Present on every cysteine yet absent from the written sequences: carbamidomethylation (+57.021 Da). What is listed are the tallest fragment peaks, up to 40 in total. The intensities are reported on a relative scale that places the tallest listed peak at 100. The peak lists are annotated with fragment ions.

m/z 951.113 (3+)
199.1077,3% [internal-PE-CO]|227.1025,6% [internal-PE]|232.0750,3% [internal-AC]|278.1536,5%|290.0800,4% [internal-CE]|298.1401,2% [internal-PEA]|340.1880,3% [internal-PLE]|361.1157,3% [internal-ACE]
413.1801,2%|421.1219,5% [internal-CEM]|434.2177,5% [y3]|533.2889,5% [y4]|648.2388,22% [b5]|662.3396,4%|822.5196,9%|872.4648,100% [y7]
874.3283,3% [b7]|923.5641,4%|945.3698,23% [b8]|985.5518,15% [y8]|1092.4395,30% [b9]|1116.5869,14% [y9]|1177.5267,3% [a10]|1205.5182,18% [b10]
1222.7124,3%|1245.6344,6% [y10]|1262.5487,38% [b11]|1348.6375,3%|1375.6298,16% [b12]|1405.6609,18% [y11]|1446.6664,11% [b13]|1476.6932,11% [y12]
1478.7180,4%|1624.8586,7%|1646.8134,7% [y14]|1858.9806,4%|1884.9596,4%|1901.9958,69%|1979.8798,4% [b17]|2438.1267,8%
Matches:
1) RCESDPEAFIGIACEMIPLEVVCR [99%]
Formula: C120H195N33O39S4; Bond coverage: 14 of 23; From protein: PurE domain-containing protein (NEMVEDRAFT_v1g142804, A7T273); Observed mass: 2850.317 Da; Stretches of unproven order: R1-D5, P6-E7, P18-E20, V22-R24

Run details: organism=Nematostella vectensis. Protease used: trypsin. Instrument = Q Exactive. Fragment peaks have been charge-reduced to 1+ wherever their charge could be determined.